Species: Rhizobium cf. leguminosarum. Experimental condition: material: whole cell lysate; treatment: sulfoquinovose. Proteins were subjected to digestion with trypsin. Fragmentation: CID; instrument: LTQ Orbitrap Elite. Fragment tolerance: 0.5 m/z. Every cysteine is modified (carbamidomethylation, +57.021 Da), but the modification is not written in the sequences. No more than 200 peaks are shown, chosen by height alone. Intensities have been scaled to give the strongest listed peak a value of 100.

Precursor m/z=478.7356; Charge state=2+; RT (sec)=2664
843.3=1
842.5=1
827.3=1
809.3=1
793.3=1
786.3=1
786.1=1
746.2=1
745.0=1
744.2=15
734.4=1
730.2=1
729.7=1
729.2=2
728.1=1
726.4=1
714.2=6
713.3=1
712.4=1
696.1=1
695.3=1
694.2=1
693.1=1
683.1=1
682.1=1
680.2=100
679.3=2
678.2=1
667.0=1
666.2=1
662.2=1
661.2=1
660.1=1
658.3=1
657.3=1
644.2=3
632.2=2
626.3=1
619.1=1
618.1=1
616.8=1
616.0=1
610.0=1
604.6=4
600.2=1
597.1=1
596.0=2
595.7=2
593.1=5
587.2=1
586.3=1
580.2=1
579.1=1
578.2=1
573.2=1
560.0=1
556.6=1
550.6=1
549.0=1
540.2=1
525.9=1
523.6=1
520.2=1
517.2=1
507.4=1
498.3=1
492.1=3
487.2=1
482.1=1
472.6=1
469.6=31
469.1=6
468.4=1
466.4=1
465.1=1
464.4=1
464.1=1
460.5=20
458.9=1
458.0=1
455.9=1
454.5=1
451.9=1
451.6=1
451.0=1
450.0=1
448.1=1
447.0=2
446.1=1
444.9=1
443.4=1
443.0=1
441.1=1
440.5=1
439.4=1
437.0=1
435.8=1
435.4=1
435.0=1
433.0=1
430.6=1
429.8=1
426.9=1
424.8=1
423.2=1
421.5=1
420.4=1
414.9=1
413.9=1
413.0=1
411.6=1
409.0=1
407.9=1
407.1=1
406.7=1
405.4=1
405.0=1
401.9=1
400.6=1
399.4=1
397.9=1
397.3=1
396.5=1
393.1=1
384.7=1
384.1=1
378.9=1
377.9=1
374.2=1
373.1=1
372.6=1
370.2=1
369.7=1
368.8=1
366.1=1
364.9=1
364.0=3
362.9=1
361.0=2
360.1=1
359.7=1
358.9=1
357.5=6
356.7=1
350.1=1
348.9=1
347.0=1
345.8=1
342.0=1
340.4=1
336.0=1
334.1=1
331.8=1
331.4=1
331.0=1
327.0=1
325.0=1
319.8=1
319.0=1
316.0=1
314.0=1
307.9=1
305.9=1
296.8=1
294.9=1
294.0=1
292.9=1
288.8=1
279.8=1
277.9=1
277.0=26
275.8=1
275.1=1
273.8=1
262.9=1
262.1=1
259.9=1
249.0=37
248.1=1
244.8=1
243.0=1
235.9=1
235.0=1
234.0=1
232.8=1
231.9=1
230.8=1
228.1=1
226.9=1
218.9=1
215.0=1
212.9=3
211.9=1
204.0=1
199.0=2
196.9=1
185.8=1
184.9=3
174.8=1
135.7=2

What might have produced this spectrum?
YISTMWR
Probability: 99%

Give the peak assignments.
a2 = 249.0; b2 = 277.0; y2 = 361.0; b3 = 364.0; b3+i = 364.9; prec-H2O²⁺ = 469.6; y3 = 492.1; y4 = 593.1; y5 = 680.2

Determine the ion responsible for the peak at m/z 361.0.
The m/z 361.0 peak is y2, meaning the last 2 residues (WR), charge 1+.

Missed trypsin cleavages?
No missed sites.

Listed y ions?
y2, y3, y4 and y5.

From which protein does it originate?
Phosphate acyltransferase (plsX, B5ZXV7, Rhizobium leguminosarum), residues 81 to 87; it is shared, with other genes numbering 1.